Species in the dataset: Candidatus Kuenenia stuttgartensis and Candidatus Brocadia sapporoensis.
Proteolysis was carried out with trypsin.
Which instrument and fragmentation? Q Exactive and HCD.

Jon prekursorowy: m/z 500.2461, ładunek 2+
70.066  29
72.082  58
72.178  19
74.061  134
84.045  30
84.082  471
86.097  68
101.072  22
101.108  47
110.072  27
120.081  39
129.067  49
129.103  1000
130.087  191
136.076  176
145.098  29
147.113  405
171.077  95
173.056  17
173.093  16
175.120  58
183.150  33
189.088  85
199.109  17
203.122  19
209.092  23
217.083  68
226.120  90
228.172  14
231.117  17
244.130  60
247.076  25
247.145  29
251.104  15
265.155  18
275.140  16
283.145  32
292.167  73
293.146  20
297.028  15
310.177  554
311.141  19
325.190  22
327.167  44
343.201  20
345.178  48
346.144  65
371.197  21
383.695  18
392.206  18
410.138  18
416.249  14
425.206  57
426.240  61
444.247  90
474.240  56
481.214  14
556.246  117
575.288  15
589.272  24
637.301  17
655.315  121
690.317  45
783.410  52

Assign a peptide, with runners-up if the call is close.
* TDKVMDYK, probability 0.99

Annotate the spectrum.
72.082  imm V
74.061  a1
84.082  imm K-NH3
101.108  imm K
129.103  y1-H2O
130.087  y1-NH3
136.076  imm Y
147.113  y1
189.088  a2
203.122  int VM-CO
217.083  b2
228.172  int KV
231.117  int VM
244.130  int DK
247.076  int MD
292.167  y2-H2O
310.177  y2
327.167  b3-H2O
343.201  int DKV
345.178  b3
346.144  int VMD
383.695  y6-NH3++
392.206  y6++
410.138  int MDY
416.249  a4
425.206  y3
426.240  b4-H2O
444.247  b4
474.240  int DKVM
556.246  y4
575.288  b5
637.301  y5-H2O
655.315  y5
690.317  b6
783.410  y6